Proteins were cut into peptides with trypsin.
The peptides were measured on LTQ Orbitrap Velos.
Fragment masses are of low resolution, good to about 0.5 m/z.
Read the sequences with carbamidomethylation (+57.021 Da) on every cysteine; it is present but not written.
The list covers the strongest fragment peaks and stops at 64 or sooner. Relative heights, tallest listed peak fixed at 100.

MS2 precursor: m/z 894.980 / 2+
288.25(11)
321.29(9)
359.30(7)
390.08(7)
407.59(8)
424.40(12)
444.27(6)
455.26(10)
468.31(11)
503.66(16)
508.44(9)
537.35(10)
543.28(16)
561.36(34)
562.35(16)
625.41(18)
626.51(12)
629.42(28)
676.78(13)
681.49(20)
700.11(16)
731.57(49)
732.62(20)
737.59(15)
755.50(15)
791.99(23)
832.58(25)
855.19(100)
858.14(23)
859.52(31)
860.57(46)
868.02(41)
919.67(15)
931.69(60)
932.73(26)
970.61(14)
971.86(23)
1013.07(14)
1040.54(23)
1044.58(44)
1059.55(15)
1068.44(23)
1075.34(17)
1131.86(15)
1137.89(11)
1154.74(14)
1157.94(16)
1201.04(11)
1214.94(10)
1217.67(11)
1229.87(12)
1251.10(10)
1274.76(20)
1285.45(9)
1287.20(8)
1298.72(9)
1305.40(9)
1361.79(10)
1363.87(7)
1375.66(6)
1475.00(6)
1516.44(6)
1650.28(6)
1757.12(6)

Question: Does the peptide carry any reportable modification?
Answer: Yes: oxidation on M7.

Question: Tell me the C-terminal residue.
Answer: The residue is arginine (R).

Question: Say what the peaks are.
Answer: y2 (288.25) | y5 (561.36) | y7 (731.57) | y8 (860.57) | y9 (931.69) | y10 (1044.58) | y11 (1157.94) | y13 (1361.79) | y13(2+) (681.49) | y14 (1475.00) | b11-H2O (1040.54) | y5 M+1 (562.35) | y7 M+1 (732.62) | y9 M+1 (932.73)

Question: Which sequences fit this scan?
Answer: SAVGLGM[Oxidation]LLAEGIGDTIR (confidence 99%)

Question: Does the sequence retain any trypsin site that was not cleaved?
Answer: None were missed.

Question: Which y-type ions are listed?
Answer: y2, y5, y7, y8, y9, y10, y11, y13 and y14.

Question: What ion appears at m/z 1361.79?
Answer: m/z 1361.79, ion y13, the last 13 residues (GMLLAEGIGDTIR), charge 1+.